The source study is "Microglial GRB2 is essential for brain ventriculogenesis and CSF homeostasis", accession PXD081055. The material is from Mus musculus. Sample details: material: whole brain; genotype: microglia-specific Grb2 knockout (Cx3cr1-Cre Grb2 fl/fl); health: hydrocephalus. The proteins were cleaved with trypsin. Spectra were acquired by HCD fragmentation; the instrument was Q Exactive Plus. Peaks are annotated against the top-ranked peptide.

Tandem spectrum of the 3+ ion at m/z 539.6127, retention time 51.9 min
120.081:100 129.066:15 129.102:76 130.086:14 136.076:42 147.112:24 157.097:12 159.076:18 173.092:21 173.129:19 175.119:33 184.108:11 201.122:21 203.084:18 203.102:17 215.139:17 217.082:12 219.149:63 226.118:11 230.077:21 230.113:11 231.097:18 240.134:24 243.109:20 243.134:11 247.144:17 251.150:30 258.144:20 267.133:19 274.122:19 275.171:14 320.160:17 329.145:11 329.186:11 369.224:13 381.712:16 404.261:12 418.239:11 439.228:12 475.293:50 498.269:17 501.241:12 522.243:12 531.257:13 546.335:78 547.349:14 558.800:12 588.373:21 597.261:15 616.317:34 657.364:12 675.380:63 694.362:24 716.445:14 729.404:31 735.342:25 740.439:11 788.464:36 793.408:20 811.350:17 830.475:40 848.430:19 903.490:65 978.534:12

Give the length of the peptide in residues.
Residue count: 16.

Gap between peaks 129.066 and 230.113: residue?
Observed difference: 101.047. Matching residue: threonine (T). Residue mass: 101.048.

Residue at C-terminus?
Lysine, written K.

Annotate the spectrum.
y1 147.112 | y3 404.261 | y4 475.293 | y5 546.335 | y6 675.380 | y7 788.464 | y8 903.490 | y10²⁺ 558.800 | y11²⁺ 616.317 | y13²⁺ 694.362 | b2 129.066 | b3 230.113 | y1-H2O 129.102 | y1-NH3 130.086 | y6-H2O 657.364 | y6-H2O²⁺ 329.186 | b7-H2O 597.261 | b9-H2O 811.350 | int TGV-H2O 240.134 | int TGV 258.144 | int VDN 329.145

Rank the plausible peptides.
AGTGVDNVDLEAATRK
Reliability: 0.99

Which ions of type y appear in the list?
y1, y3, y4, y5, y6, y7, y8, y10, y11 and y13.

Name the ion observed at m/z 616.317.
The ion at m/z 616.317 is y11²⁺, corresponding to the last 11 residues (DNVDLEAATRK), charge 2+.